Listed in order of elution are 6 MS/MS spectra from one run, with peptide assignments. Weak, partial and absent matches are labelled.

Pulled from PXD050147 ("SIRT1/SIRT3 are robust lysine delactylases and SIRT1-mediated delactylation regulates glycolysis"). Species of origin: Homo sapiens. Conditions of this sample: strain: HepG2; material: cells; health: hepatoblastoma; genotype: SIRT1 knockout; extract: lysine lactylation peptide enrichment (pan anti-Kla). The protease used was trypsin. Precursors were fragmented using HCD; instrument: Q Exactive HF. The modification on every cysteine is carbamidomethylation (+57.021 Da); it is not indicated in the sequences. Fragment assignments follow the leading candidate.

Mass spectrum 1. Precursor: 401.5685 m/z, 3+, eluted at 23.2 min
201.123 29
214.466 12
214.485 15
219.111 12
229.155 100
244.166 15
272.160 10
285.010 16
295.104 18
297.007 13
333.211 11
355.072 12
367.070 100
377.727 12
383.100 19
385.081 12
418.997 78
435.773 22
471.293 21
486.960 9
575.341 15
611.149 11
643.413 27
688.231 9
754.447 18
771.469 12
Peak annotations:
- y_2 +PK, 244.166
- y_5 +AK(lac)K, 643.413
- y_6 +Q, 771.469
- y_7++ +V, 435.773
- y_8++ +A, 471.293
- y_6-NH3, 754.447
- y_6-NH3++, 377.727
Likeliest peptide: GGFAVQAK(lac)KPK (long shot); or GGFAVQAKK(lac)PK (long shot)
Same sequence; the site is what is uncertain.

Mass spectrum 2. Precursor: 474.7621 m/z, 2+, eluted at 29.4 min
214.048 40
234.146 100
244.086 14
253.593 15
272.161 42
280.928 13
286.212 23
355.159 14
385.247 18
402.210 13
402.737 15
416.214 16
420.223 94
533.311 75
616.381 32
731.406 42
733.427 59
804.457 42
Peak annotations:
- y_2 +SK, 234.146
- y_3 +W, 420.223
- y_4 +I, 533.311
- y_5 +K(lac), 733.427
- y_6 +A, 804.457
- y_6++, 402.737
- b_4, 416.214
- y_3-H2O, 402.210
- internal AK(lac), 272.161
- internal AK(lac)I, 385.247
Likeliest peptide: GSAK(lac)IWSK (very likely)
Formula: C43H69N11O13
Share of listed intensity explained: 71%
Backbone bonds with an ion: 5 of 7

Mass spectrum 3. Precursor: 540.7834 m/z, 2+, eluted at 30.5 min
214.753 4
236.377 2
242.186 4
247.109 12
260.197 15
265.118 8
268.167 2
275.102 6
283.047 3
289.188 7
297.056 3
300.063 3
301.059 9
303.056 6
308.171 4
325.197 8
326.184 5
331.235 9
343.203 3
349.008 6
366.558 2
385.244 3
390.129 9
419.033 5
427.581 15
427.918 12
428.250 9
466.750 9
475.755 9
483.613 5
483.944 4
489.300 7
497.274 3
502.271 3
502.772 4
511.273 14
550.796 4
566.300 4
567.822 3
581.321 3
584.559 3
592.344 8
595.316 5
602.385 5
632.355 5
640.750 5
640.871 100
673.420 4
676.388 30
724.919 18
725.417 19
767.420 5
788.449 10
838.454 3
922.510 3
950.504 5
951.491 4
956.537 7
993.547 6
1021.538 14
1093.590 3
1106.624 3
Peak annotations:
- y_3 +AAK, 289.188
- y_4 +K(lac), 489.300
- y_5 +L, 602.385
- y_6 +A, 673.420
- y_7 +D, 788.449
- b_2-H2O, 275.102
- b_3-H2O, 390.129
- a_2, 265.118
Likeliest peptide: EYDALK(lac)AAK (toss-up)

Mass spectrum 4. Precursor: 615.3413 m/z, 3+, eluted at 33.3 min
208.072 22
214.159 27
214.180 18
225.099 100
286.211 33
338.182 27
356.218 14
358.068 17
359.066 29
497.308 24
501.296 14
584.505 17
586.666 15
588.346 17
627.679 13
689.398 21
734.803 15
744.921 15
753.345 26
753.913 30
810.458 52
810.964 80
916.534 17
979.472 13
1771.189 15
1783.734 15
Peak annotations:
- y_5, 497.308
- y_12++, 689.398
- y_13++ +E, 753.913
- y_14++ +L, 810.458
- b_2 +SH, 225.099
- b_3 +L, 338.182
- y_13-H2O++, 744.921
- y_14++ M+1, 810.964
Likeliest peptide: SHLEGELRPK(lac)QPGPVK (long shot)

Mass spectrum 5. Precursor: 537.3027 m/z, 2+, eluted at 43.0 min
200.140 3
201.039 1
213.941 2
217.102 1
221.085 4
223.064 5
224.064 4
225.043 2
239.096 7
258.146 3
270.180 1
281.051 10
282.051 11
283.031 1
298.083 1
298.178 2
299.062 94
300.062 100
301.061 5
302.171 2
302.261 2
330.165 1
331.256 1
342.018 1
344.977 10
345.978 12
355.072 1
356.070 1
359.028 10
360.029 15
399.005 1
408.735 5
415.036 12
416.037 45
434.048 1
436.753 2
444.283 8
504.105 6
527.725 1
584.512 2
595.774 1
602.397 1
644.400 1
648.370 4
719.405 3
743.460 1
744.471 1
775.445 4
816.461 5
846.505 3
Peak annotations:
- y_3 +PK(lac)K, 444.283
- y_5 +GF, 648.370
- y_6 +A, 719.405
- y_7 +P, 816.461
- y_7++, 408.735
- b_3 +GVT, 258.146
Likeliest peptide: GVTPAGFPK(lac)K (long shot); or GVTPAGFPKK(lac) (long shot)
Same sequence; the site is what is uncertain.

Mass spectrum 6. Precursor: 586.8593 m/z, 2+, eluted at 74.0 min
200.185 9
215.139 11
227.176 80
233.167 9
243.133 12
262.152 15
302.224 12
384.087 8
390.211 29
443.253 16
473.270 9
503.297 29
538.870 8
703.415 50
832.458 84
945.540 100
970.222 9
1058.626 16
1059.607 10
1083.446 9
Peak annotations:
- y_2 +SR, 262.152
- y_3 +Q, 390.211
- y_4 +I, 503.297
- y_5 +K(lac), 703.415
- y_6 +E, 832.458
- y_7 +L, 945.540
- y_7++, 473.270
- y_8 +L, 1058.626
- b_2 +LL, 227.176
- internal LE-CO, 215.139
- internal LE, 243.133
- internal LEK(lac), 443.253
Likeliest peptide: LLLEK(lac)IQSR as its M+1 isotope (very likely)
Formula: C52H94N14O16
Share of listed intensity explained: 86%
Backbone bonds with an ion: 7 of 8